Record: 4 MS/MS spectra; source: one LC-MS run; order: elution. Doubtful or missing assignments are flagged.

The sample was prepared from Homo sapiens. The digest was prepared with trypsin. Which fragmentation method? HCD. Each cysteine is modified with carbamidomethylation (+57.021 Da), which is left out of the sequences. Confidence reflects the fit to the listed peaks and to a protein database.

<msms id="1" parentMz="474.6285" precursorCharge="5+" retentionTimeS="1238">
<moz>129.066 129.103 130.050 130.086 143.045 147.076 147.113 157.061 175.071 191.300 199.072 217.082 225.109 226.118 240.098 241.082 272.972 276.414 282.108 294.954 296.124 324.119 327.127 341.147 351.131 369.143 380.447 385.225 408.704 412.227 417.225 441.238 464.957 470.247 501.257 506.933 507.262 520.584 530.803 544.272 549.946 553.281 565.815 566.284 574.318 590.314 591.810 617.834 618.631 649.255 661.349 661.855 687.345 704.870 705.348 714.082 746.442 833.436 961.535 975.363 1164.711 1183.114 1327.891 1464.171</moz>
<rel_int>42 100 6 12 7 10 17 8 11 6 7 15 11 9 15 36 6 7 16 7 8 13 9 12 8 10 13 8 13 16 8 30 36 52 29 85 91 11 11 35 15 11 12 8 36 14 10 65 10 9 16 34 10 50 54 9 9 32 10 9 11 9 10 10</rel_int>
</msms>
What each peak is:
- 147.11: y1
- 590.31: y5
- 705.35: y6
- 833.44: y7
- 417.23: y7²⁺
- 961.54: y8
- 530.80: y9²⁺
- 574.32: y10²⁺
- 617.83: y11²⁺
- 412.23: y11³⁺
- 661.35: y12²⁺
- 441.24: y12³⁺
- 704.87: y13²⁺
- 470.25: y13³⁺
- 129.10: y1-H2O
- 130.09: y1-NH3
- 408.70: y7-NH3²⁺
- 341.15: b3-NH3
- 661.86: y12²⁺ M+1
What it could be: {"NDKSEEEQSSSSVKKDETNVK via the M+1 peak": "probable, 90%"}

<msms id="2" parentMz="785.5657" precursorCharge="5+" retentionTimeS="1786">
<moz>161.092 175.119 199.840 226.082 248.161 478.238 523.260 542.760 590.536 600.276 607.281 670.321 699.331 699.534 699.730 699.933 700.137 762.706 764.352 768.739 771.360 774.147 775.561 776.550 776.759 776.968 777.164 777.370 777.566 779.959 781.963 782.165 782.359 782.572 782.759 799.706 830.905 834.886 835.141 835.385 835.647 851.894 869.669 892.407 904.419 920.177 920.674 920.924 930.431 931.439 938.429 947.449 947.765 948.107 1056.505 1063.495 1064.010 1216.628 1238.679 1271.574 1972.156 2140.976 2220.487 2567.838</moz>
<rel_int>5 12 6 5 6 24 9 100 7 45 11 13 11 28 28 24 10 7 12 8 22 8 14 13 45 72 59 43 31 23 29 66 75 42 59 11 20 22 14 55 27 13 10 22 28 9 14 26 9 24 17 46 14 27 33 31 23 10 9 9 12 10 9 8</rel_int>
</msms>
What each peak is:
- 175.12: y1
- 523.26: y4
- 670.32: y5
- 478.24: y7²⁺
- 542.76: y8²⁺
- 607.28: y9²⁺
- 771.36: y12²⁺
- 835.39: y13²⁺
- 1063.50: y17²⁺
- 799.71: y19³⁺
- 600.28: b12²⁺
- 764.35: b15²⁺
- 904.42: b25³⁺
- 947.45: b26³⁺
- 782.36: y6-NH3
- 161.09: a2
- 781.96: parent-H2O⁵⁺
- 782.17: parent-NH3⁵⁺
What it could be: {"TSNERPGSGQGQGRDRDTQNLQAQEEEREFYNAR": "probable, 90%"}

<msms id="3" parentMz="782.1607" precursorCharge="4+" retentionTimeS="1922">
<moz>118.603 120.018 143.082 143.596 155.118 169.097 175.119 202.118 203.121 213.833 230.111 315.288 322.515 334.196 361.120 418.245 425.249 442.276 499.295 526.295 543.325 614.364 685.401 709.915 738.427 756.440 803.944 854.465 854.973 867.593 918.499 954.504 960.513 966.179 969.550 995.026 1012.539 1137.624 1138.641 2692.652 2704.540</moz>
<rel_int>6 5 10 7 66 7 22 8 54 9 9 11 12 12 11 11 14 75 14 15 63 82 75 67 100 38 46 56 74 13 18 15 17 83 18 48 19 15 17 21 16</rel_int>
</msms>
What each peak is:
- 175.12: y1
- 442.28: y4
- 543.33: y5
- 614.36: y6
- 685.40: y7
- 756.44: y8
- 969.55: y11
- 425.25: y4-NH3
- 526.30: y5-NH3
- 334.20: y7-H2O²⁺
- 738.43: y8-H2O
- 143.08: int(AA)
- 169.10: int(PA)
What it could be: {"[+42.0106]-VMSTQRVANTSTQTMGPRPAAAAAAATPAVR": "probable, 90%"}

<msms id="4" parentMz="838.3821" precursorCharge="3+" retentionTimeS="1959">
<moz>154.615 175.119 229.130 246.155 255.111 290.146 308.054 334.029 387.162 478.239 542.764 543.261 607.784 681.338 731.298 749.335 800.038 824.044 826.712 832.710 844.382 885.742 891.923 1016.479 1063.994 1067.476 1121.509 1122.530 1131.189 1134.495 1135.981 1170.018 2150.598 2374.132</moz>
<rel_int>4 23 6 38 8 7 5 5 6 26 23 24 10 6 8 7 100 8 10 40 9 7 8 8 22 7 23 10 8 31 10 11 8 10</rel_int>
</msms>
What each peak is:
- 175.12: y1
- 246.16: y2
- 478.24: y7²⁺
- 542.76: y8²⁺
- 891.92: y14²⁺
- 1063.99: y17²⁺
- 1121.51: y18²⁺
- 800.04: y19³⁺
- 387.16: b3
- 731.30: b6
- 844.38: b7
- 1134.50: b18²⁺
- 1170.02: b19²⁺
- 229.13: y2-NH3
- 255.11: b2-NH3
- 832.71: parent-NH3³⁺
- 543.26: y8²⁺ M+1
What it could be: {"DRDTQN[+0.9840]LQAQEEEREFYNAR": "possible, 60%", "DRDTQ[+0.9840]NLQAQEEEREFYNAR": "unlikely, 25%"}
The fragments leave the site open.